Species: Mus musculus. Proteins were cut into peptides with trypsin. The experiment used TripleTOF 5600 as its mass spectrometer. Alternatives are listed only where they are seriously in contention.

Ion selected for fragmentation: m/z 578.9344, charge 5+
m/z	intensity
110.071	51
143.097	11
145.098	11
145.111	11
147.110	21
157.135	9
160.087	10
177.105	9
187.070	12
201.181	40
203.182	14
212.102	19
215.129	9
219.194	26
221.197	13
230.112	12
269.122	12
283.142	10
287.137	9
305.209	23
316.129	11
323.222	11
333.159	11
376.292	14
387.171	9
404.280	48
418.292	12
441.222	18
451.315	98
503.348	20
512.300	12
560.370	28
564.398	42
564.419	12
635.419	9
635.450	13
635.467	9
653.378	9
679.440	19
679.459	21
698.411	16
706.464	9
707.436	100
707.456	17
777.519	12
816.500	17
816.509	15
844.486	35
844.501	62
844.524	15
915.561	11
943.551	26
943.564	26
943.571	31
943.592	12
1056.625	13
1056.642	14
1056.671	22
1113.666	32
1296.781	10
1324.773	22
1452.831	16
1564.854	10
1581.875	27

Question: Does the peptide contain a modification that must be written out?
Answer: Yes. Mods: an iTRAQ 8-plex tag on the N-terminus and an iTRAQ 8-plex tag on K23.

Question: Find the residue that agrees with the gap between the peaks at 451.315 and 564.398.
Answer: They sit 113.083 apart, and that matches leucine or isoleucine (L/I) (residue mass 113.084).

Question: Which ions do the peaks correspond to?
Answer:
y1 +K[iTRAQ8plex]	451.315
y2 +L	564.398
y3 +A	635.450
y4 +A	706.464
y5 +A	777.519
b1 +[iTRAQ8plex]-V	404.280
b2 +V	503.348
b3 +G	560.370
b4 +F	707.436
b5 +H	844.501
b6 +V	943.564
b7 +L	1056.642
b8 +G	1113.666
b10 +PN	1324.773
b11 2+ +A	698.411
b12 +G	1452.831
b13 +E	1581.875
b13-NH3	1564.854
a1	376.292
a4	679.440
a5	816.500
GE internal	187.070
PN internal	212.102
TQ internal	230.112
GPN internal	269.122
PNA internal	283.142
TQG internal	287.137
VGFH internal	441.222
imm(H)	110.071

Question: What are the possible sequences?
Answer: [iTRAQ8plex]-VVGFHVLGPNAGEVTQGFAAALK[iTRAQ8plex] (high, 99%)